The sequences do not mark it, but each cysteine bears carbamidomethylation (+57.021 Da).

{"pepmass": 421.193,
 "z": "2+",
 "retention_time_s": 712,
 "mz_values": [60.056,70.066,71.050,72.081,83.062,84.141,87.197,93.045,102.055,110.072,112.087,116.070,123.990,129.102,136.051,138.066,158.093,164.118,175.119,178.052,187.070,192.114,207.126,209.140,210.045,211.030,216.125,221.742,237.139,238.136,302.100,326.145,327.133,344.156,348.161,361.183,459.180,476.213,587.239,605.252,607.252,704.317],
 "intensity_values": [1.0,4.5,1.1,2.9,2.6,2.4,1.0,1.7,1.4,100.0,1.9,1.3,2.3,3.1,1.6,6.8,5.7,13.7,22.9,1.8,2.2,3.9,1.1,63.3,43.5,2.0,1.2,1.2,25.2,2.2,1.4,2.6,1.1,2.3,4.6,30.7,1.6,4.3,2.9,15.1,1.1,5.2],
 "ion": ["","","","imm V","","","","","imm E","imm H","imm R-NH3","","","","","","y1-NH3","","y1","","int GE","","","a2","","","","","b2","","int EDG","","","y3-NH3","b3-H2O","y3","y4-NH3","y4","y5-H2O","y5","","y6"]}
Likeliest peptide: HVEDGER, 0.99
Molecular formula: C33H52N12O14; Monoisotopic mass: 840.3726 Da; Share of listed intensity explained: 74%; Backbone bonds with an ion: 5 of 6; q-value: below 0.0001; Protein: Glutamate--tRNA ligase (gltX, Q04IA3); Position in protein: 51-57; Protein's organism: Streptococcus pneumoniae; Precursor neutral mass: 840.371 Da

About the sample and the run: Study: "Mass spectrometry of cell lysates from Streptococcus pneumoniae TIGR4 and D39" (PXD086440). Species in the dataset: Streptococcus pneumoniae TIGR4 and Streptococcus pneumoniae D39. Conditions of this sample: strain: D39; genotype: wild type; material: cell lysate; extract: size-exclusion fractions 4-5, >10 kDa, SDS-PAGE band. Proteolysis: trypsin. The mass spectrometer was Q Exactive HF.